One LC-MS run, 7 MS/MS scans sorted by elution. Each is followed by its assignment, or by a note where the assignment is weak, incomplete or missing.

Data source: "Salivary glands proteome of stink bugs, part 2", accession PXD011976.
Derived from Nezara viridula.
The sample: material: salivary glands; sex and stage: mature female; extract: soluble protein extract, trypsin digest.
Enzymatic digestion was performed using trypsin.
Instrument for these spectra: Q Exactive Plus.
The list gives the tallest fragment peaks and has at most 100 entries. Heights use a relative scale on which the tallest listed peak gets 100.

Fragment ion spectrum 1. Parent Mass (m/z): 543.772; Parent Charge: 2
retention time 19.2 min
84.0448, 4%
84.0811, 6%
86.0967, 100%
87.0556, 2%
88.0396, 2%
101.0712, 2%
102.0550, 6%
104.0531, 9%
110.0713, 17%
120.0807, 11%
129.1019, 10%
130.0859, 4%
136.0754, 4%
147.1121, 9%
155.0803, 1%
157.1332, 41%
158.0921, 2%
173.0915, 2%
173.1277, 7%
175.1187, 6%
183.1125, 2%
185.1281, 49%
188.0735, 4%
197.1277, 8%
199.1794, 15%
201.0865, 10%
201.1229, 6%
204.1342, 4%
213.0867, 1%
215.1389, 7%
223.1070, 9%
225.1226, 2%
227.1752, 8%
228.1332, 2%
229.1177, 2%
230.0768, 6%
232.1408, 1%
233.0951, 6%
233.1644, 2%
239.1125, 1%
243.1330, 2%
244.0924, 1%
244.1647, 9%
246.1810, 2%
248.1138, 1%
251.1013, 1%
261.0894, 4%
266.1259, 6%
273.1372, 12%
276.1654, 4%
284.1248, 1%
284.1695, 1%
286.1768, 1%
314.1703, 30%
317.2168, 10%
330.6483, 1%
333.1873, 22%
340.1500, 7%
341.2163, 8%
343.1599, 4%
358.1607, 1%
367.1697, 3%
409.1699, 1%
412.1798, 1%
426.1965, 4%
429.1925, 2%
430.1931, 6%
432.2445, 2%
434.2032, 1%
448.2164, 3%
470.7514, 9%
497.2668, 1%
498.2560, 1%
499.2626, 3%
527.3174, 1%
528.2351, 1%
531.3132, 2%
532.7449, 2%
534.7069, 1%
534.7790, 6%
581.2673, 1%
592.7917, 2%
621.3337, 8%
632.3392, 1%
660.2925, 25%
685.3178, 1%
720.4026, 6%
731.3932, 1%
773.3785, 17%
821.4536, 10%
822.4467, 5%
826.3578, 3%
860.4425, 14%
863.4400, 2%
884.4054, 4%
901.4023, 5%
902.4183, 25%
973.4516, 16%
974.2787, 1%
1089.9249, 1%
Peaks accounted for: y1 +R = 175.1187; y2 +G = 232.1408; y3 +T = 333.1873; y4 +D = 448.2164; y5^2+ +P = 273.1372; y6 +D = 660.2925; y6^2+ = 330.6483; y7 +I = 773.3785; y8 +E = 902.4183; y9 +A = 973.4516; b2 +IA = 185.1281; b3 +E = 314.1703; y1-NH3 = 158.0921; y5-NH3 = 528.2351; y8-H2O = 884.4054; a2 = 157.1332; a3 = 286.1768; AE-CO internal = 173.0915; AE internal = 201.0865; ID-CO internal = 201.1229; DP internal = 213.0867; EI-CO internal = 215.1389; EI-H2O internal = 225.1226; ID internal = 229.1177; EI internal = 243.1330; EID-H2O internal = 340.1500; EID internal = 358.1607; imm(E-H2O) = 84.0448; imm(L/I) = 86.0967; imm(D) = 88.0396; imm(E) = 102.0550
Rank 1: IAEIDPDTGR, highly likely

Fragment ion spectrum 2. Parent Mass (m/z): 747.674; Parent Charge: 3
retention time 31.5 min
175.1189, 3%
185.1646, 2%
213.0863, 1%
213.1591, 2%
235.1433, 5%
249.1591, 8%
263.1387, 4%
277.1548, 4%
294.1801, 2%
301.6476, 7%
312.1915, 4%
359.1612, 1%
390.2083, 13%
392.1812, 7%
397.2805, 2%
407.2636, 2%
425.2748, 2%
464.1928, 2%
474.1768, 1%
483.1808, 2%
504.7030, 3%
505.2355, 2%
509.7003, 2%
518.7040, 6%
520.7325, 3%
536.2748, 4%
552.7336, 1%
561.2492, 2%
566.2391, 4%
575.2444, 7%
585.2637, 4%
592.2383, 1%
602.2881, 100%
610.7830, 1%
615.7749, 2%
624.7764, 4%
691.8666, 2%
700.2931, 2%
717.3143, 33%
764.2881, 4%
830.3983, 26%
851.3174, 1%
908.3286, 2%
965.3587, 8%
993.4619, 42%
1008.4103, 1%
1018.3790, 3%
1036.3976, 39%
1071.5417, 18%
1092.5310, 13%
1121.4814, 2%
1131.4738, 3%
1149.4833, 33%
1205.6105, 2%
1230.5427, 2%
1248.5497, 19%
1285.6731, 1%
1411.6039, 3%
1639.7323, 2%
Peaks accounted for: y1 +R = 175.1189; y3 +TN = 390.2083; y4 +D = 505.2355; y5 +P = 602.2881; y5^2+ = 301.6476; y6 +D = 717.3143; y6^2+ = 359.1612; y7 +L = 830.3983; y8 +Y = 993.4619; y9 +V = 1092.5310; y10 +L = 1205.6105; b5 = 592.2383; b7 +GD = 764.2881; b8 +S = 851.3174; b10 +GG = 965.3587; b10^2+ = 483.1808; b11 +A = 1036.3976; b11^2+ = 518.7040; b12 +L = 1149.4833; b12^2+ = 575.2444; b13 +V = 1248.5497; b13^2+ = 624.7764; b14 +Y = 1411.6039; b16 +LD = 1639.7323; y5-NH3 = 585.2637; y6-NH3 = 700.2931; b10-H2O^2+ = 474.1768; b11-H2O = 1018.3790; b11-H2O^2+ = 509.7003; b12-H2O = 1131.4738; b12-H2O^2+ = 566.2391; b13-H2O = 1230.5427; b13-H2O^2+ = 615.7749; a12 = 1121.4814; LV-CO internal = 185.1646; DP internal = 213.0863; LV internal = 213.1591; VY-CO internal = 235.1433; YL-CO internal = 249.1591; VY internal = 263.1387; YL internal = 277.1548; YLD internal = 392.1812
Rank 1: KDSC[Carbamidomethyl]TGDSGGALVYLDPDTNR, more likely than not

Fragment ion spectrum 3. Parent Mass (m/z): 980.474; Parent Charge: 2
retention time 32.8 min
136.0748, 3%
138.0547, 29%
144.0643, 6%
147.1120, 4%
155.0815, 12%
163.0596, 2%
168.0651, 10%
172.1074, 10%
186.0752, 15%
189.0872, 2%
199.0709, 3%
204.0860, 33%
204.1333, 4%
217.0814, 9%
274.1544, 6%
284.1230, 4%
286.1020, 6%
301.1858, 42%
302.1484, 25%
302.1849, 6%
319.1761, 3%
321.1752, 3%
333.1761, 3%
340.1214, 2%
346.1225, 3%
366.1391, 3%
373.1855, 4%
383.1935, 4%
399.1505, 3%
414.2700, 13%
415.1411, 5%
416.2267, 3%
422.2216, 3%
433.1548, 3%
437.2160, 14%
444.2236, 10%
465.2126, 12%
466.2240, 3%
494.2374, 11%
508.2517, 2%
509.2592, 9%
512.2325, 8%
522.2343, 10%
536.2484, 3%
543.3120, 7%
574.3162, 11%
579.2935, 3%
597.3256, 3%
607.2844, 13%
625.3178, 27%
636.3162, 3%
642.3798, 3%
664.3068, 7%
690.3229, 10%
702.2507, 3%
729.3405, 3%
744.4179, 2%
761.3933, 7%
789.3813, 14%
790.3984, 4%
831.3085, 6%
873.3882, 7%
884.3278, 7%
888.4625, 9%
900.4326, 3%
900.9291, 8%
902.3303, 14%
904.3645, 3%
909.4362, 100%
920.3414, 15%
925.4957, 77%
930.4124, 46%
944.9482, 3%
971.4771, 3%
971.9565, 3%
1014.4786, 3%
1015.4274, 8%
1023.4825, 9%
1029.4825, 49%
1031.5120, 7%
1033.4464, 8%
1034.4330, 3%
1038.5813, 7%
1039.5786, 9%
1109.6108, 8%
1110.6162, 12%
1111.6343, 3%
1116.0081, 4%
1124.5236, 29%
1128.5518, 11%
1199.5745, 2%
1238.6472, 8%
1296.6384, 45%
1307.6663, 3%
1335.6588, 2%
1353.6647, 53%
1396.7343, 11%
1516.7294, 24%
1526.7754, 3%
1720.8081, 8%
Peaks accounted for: y1 +K = 147.1120; y2 +G = 204.1333; y3 +P = 301.1858; y4 +L = 414.2700; y5 +E = 543.3120; y6 +V = 642.3798; y9 +PGE = 925.4957; y10 +I = 1038.5813; y11 +A = 1109.6108; y12 +E = 1238.6472; y14 +GT = 1396.7343; b2 +DT = 217.0814; b4 +SE = 433.1548; b9 = 920.3414; b2-H2O = 199.0709; b3-H2O = 286.1020; b4-H2O = 415.1411; b7-H2O = 702.2507; b9-H2O = 902.3303; b10-H2O = 1015.4274; a2 = 189.0872; PGE internal = 284.1230; SEE internal = 346.1225; PGEV internal = 383.1935; PGEVE internal = 512.2325; PGEVEL internal = 625.3178; y10 iso1 = 1039.5786; y11 iso1 = 1110.6162
Rank 1: DTSEEGTEAIPGEVELPGK as its M+2 isotope, highly likely

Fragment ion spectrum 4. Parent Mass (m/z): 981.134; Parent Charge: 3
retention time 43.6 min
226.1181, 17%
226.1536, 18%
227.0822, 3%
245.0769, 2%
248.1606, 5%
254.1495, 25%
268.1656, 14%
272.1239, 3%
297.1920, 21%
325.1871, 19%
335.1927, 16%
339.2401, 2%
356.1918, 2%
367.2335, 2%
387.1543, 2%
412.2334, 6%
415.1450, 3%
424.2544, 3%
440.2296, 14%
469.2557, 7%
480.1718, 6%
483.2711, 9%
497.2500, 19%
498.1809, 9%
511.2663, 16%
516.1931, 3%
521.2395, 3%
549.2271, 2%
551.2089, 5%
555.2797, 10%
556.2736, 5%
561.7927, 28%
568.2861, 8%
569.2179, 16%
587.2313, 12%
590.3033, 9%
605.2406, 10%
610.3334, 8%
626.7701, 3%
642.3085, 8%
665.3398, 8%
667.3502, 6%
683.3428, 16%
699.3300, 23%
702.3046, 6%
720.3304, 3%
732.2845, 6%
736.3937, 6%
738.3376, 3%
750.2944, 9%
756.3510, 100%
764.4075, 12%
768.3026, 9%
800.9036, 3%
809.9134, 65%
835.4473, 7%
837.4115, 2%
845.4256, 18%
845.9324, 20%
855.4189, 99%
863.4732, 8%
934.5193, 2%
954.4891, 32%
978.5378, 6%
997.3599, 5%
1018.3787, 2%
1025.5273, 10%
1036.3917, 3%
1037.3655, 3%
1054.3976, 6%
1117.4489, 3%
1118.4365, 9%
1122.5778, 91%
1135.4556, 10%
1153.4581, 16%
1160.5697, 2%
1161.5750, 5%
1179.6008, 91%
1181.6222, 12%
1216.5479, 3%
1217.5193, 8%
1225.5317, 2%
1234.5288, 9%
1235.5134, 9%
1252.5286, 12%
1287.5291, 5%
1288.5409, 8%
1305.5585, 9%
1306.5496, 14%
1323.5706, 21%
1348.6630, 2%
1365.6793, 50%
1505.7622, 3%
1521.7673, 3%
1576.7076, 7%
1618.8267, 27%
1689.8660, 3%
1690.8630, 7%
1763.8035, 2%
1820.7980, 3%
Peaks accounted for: y2 +TK = 248.1606; y3 +S = 335.1927; y5 +GY = 555.2797; y6 +S = 642.3085; y7 +G = 699.3300; y8 +G = 756.3510; y9 +V = 855.4189; y10 +V = 954.4891; y11 +A = 1025.5273; y12 +P = 1122.5778; y12^2+ = 561.7927; y13 +G = 1179.6008; y13^2+ = 590.3033; y14 +W = 1365.6793; y14^2+ = 683.3428; y16 +GV = 1521.7673; y17 +P = 1618.8267; y17^2+ = 809.9134; y18 +A = 1689.8660; y18^2+ = 845.4256; b2 +ED = 245.0769; b6 = 605.2406; b7 +Y = 768.3026; b10 +NN[Deamidated]G = 1054.3976; b11 +V = 1153.4581; b12 +V = 1252.5286; b13 +A = 1323.5706; b16 +PGV = 1576.7076; y8-H2O = 738.3376; y9-H2O = 837.4115; y14-NH3 = 1348.6630; y17-H2O^2+ = 800.9036; y24-NH3^2+ = 1160.5697; b4-H2O = 415.1450; b5-H2O = 516.1931; b6-H2O = 587.2313; b7-H2O = 750.2944; b10-H2O = 1036.3917; b10-NH3 = 1037.3655; b11-H2O = 1135.4556; b12-H2O = 1234.5288; b12-NH3 = 1235.5134; b13-H2O = 1305.5585; b13-NH3 = 1306.5496; APG internal = 226.1181; PGV internal = 254.1495; VAP internal = 268.1656; N[Deamidated]GV internal = 272.1239; VAPG internal = 325.1871; VVAP internal = 367.2335; PAVVG internal = 424.2544; PGVW internal = 440.2296; PGVWG internal = 497.2500; y18^2+ iso1 = 845.9324
Rank 1: EDSTTAYNN[Deamidated]GVVAPGVWGPAVVGGSGYSTK, more likely than not; else EDSTTAYN[Deamidated]NGVVAPGVWGPAVVGGSGYSTK, less likely
Localization is not certain.

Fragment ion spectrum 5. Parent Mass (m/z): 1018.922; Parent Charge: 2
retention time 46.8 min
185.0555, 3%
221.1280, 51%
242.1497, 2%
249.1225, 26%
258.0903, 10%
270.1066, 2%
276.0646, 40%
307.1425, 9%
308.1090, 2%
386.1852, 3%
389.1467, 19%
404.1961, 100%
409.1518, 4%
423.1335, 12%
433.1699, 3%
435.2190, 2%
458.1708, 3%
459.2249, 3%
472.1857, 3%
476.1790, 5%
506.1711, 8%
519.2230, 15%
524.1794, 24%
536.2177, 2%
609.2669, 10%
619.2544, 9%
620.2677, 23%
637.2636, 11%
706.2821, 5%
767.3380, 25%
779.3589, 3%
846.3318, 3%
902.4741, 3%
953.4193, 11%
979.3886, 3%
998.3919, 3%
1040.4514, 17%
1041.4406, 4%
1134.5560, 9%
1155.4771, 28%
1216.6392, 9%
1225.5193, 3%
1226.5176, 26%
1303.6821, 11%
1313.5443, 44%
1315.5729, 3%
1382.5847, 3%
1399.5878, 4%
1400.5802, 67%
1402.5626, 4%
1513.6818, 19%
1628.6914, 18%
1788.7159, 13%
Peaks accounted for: y2 +C[Carbamidomethyl]K = 307.1425; y3 +P = 404.1961; y4 +D = 519.2230; y5 +T = 620.2677; y6 +F = 767.3380; y7 +W = 953.4193; y8 +S = 1040.4514; y9 +N[Deamidated] = 1155.4771; y10 +A = 1226.5176; y11 +S = 1313.5443; y12 +S = 1400.5802; y14 +DL = 1628.6914; y15 +C[Carbamidomethyl] = 1788.7159; b2 +TF = 249.1225; b3 +C[Carbamidomethyl] = 409.1518; b4 +D = 524.1794; b5 +L = 637.2636; y3-H2O = 386.1852; b4-H2O = 506.1711; b5-H2O = 619.2544; b6-H2O = 706.2821; b9-H2O = 979.3886; a2 = 221.1280; a5 = 609.2669; PC[Carbamidomethyl] internal = 258.0903; C[Carbamidomethyl]D internal = 276.0646; C[Carbamidomethyl]DL internal = 389.1467; FC[Carbamidomethyl]D internal = 423.1335; C[Carbamidomethyl]DLS internal = 476.1790; FC[Carbamidomethyl]DL internal = 536.2177
Rank 1: TFC[Carbamidomethyl]DLSSAN[Deamidated]SWFTDPC[Carbamidomethyl]K, almost certain

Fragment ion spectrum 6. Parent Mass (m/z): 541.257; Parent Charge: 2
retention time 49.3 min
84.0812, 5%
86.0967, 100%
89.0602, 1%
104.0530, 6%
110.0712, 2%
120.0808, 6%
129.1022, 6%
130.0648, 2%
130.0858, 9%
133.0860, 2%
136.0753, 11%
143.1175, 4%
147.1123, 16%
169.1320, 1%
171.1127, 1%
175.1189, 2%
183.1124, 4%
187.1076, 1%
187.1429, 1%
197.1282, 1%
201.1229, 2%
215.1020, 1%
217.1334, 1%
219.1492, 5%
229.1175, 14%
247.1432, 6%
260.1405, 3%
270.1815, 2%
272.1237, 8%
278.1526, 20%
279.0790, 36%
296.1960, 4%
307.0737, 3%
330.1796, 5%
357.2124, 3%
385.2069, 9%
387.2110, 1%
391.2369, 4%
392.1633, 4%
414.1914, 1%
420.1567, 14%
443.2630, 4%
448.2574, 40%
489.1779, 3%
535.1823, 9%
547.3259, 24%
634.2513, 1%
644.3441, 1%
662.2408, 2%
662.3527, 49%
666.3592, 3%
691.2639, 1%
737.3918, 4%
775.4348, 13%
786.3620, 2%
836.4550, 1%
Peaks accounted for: y1 +K = 147.1123; y2 +M = 278.1526; y3 +L = 391.2369; y4 +G = 448.2574; y5 +V = 547.3259; y6 +D = 662.3527; y7 +L = 775.4348; b2 +C[Pyro-carbamidomethyl]Y = 307.0737; b3 +L = 420.1567; b4 +D = 535.1823; b5 +V = 634.2513; y1-H2O = 129.1022; y1-NH3 = 130.0858; y2-H2O = 260.1405; y6-H2O = 644.3441; a2 = 279.0790; a3 = 392.1633; GL-CO internal = 143.1175; GL internal = 171.1127; DV-CO internal = 187.1076; LD-CO internal = 201.1229; DV internal = 215.1020; LD internal = 229.1175; VGL internal = 270.1815; DVG internal = 272.1237; LDVG internal = 385.2069; imm(K-NH3) = 84.0812; imm(L/I) = 86.0967; imm(M) = 104.0530; imm(Y) = 136.0753
Rank 1: C[Pyro-carbamidomethyl]YLDVGLMK, more likely than not

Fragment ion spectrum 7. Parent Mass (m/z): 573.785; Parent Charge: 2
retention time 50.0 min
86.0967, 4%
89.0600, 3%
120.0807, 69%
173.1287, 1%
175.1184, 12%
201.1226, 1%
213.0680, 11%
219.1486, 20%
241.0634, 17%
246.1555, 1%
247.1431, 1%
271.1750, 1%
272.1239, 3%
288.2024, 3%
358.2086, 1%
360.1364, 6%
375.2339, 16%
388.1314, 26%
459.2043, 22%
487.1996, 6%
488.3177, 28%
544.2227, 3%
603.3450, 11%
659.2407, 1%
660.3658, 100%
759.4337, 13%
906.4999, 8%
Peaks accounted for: y1 +R = 175.1184; y2 +I = 288.2024; y3 +S = 375.2339; y4 +I = 488.3177; y5 +D = 603.3450; y6 +G = 660.3658; y7 +V = 759.4337; y8 +F = 906.4999; b2 +C[Pyro-carbamidomethyl]P = 241.0634; b3 +F = 388.1314; b4 +V = 487.1996; b5 +G = 544.2227; b6 +D = 659.2407; y2-NH3 = 271.1750; y3-NH3 = 358.2086; a2 = 213.0680; a3 = 360.1364; a4 = 459.2043; IS-CO internal = 173.1287; IS internal = 201.1226; FV-CO internal = 219.1486; FV internal = 247.1431; VGD internal = 272.1239; imm(L/I) = 86.0967; imm(F) = 120.0807
Rank 1: C[Pyro-carbamidomethyl]PFVGDISIR, more likely than not